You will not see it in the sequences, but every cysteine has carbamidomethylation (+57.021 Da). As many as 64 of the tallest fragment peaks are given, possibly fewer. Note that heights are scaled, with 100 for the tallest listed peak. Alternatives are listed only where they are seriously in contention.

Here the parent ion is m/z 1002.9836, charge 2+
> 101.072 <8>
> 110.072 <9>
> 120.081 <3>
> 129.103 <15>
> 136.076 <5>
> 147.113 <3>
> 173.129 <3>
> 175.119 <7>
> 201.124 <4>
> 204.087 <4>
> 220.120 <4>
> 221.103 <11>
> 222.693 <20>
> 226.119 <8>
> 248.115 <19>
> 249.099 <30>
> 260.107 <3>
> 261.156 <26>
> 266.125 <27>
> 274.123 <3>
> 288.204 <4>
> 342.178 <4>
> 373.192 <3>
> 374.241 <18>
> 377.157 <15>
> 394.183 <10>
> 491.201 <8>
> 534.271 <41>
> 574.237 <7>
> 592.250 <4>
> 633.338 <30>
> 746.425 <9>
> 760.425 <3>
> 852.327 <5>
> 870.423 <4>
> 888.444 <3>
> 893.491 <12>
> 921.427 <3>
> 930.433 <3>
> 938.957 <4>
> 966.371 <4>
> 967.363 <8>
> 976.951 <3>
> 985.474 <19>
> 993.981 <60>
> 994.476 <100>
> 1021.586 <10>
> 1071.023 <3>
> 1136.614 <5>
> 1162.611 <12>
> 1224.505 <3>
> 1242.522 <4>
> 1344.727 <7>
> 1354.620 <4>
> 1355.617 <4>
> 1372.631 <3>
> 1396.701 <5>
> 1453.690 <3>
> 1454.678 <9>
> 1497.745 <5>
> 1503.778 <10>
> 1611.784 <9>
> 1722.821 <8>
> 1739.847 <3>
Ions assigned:
| m/z | ion |
|---|---|
| 994.476 | precursor-NH3^2 |
| 993.981 | precursor-H2O^2 |
| 534.271 | y4 |
| 249.099 | b2-NH3 |
| 633.338 | y5 |
| 266.125 | b2 |
| 261.156 | y2 |
| 248.115 | b2-H2O |
| 374.241 | y3 |
| 377.157 | b3-NH3 |
| 129.103 | y1-H2O |
| 893.491 | y7 |
| 1021.586 | y8 |
| 394.183 | b3 |
| 1611.784 | y13 |
| 110.072 | immonium H |
| 1454.678 | b12-NH3 |
| 746.425 | y6 |
| 967.363 | b8-NH3 |
| 1722.821 | y14-NH3 |
| 491.201 | b4-NH3 |
| 101.072 | a1 |
| 1136.614 | y9 |
| 852.327 | b7-NH3 |
| 1396.701 | y11 |
| 1497.745 | y12 |
| 966.371 | b8-H2O |
| 938.957 | y15^2 |
| 870.423 | y14^2 |
| 1355.617 | b11-NH3 |
| 1242.522 | b10-NH3 |
| 1354.620 | b11-H2O |
| 592.250 | b5-NH3 |
| 1739.847 | y14 |
| 147.113 | y1 |
| 260.107 | internal VC |
| 1372.631 | b11 |
| 1453.690 | b12-H2O |
| 120.081 | immonium F |
| 921.427 | b15-NH3^2 |
| 373.192 | internal IVC |
| 274.123 | internal CL |
Suggested sequence: QHQNTMEDKFIVCLNK
Chance of being right: 0.99
Chemical formula: C85H137N25O27S2
Error: -1.5 ppm
Backbone bonds with an ion: 14 of 15
Source protein: DNA-dependent protein kinase catalytic subunit (PRKDC, P78527)
Location: 2351-2366
Order taken from the database: M6-E7

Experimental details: Species of origin: Homo sapiens. Conditions of this sample: material: kidney tissue; method: LC-MS/MS, Q Exactive HF. The proteins underwent trypsin digestion. Tandem mass spectra were obtained by HCD.